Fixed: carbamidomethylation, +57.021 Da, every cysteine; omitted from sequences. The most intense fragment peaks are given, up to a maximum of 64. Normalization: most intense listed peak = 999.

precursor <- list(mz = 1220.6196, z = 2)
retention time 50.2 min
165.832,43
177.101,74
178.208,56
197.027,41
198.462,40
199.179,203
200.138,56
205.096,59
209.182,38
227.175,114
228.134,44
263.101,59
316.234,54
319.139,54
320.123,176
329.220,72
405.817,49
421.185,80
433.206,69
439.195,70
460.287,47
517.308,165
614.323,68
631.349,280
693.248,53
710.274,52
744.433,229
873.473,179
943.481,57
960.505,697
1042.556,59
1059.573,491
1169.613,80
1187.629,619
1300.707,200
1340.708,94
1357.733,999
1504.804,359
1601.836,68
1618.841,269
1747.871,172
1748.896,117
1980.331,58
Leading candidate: LLFDGFENFGLQVSEINGGSLR[Dimethyl]
Reliability: probable, 85%
Modifications: dimethylation on R22
Formula: C111H170N28O34
Theoretical neutral mass: 2439.2434 Da
Matched intensity: 89%
Cleavages seen: 15 of 21
Stretches of unproven order: F3-F6, G19-S20, L21-R22
Fragment matches:
y2: 316.234
y4: 460.287
y5: 517.308
y6: 631.349
y7: 744.433
y8: 873.473
y9: 960.505
y10: 1059.573
y11: 1187.629
y12: 1300.707
y13: 1357.733
y14: 1504.804
y15: 1618.841
y16: 1747.871
b2: 227.175
y6-17: 614.323
y9-17: 943.481
y10-17: 1042.556
y11-18: 1169.613
y13-17: 1340.708
y15-17: 1601.836
a2: 199.179
internal GF-28: 177.101
internal QV-28: 200.138
internal GF: 205.096
internal QV: 228.134
internal FD: 263.101
internal NFG: 319.139
internal FDG: 320.123
internal LFDG: 433.206

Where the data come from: Species of origin: Flavobacterium johnsoniae UW101. Sample conditions: strain: UW101; material: soluble fraction; extract: SDS-PAGE gel bands, trypsin digest. The digesting enzyme was trypsin. The peptides were measured on Orbitrap Fusion Lumos.